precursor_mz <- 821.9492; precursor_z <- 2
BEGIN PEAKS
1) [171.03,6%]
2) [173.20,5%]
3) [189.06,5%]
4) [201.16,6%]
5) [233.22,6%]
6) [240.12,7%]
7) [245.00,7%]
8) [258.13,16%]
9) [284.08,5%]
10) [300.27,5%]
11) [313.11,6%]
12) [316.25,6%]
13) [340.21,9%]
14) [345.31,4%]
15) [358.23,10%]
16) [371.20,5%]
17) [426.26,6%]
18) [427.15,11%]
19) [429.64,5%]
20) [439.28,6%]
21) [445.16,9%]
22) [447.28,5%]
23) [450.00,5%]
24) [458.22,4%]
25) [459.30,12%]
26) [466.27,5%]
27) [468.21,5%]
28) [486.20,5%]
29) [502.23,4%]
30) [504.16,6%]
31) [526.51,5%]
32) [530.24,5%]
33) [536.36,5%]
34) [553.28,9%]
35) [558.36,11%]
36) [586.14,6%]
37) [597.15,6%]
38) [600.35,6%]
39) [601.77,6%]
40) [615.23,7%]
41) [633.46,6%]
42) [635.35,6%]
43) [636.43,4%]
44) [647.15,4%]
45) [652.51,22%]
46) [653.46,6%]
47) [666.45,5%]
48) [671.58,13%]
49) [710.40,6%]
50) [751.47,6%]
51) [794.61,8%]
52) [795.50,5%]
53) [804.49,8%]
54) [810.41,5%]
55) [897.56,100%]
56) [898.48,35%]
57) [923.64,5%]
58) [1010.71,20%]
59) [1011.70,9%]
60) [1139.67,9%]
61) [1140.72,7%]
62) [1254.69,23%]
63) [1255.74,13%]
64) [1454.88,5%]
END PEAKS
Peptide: STSLDELPELVNVVK - very strong
Precursor mass error: +0.8 ppm; Matched intensity: 53%; Cleavages seen: 9 of 14; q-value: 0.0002; Measured neutral mass: 1641.884 Da; Residues the ladder does not order: S1-T2, S3-L4, P8-E9, V13-K15
Ions assigned:
  345.31 y(3)
  459.30 y(4)
  558.36 y(5)
  671.58 y(6)
  897.56 y(8)
  1010.71 y(9)
  1139.67 y(10)
  1254.69 y(11)
  1454.88 y(13)
  189.06 b(2)
  504.16 b(5)
  171.03 b(2)-H2O
  258.13 b(3)-H2O
  371.20 b(4)-H2O
  486.20 b(5)-H2O
  615.23 b(6)-H2O
  898.48 y(8) iso1
  1011.70 y(9) iso1
  1140.72 y(10) iso1
  1255.74 y(11) iso1

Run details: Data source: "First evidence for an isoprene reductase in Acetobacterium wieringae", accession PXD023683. Experimental condition: organism: enrichment culture (Acetobacterium wieringae and Comamonas sp.); material: cells; medium: H2/bicarbonate minimal medium; treatment: no isoprene; time: 10 days. Protease for the digest: trypsin. MS2 spectra: HCD, acquired on Orbitrap Fusion Lumos. Fragment masses are of low resolution, good to about 0.5 m/z.